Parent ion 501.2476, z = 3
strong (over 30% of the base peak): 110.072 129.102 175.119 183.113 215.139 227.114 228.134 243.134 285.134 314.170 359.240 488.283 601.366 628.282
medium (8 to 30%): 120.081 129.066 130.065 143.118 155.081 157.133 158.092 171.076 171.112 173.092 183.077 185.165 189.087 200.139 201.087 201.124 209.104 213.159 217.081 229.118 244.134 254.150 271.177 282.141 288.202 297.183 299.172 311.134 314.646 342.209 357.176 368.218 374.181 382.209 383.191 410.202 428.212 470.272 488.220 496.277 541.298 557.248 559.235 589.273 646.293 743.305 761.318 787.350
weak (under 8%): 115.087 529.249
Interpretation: AGVIEAVTDGTNFHA
Estimated probability: 99%
Modifications: none
Precursor error: +0.1 ppm
Intensity explained: 32%
Protein match: Sulfite reductase [NADPH] hemoprotein beta-component (cysI, A0A0B6AFN7)
Order taken from the database: A1-G2, I4-A6, V7-T8, H14-A15
Peak labels: y2 (227.114), y3 (374.181), y4 (488.220), y5 (589.273), y6 (646.293), y7 (761.318), b2 (129.066), b3 (228.134), b6 (541.298), y2-H2O (209.104), y6-H2O (628.282), y6-H2O^2+ (314.646), y7-H2O (743.305), a3 (200.139), internal IEA (314.170), immonium H (110.072), immonium F (120.081)

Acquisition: The sample under study is from Priestia megaterium NBRC 15308 = ATCC 14581. Conditions of this sample: strain: NBRC 15308 (ATCC 14581). Proteolysis was carried out with trypsin. Spectrometer: Q Exactive.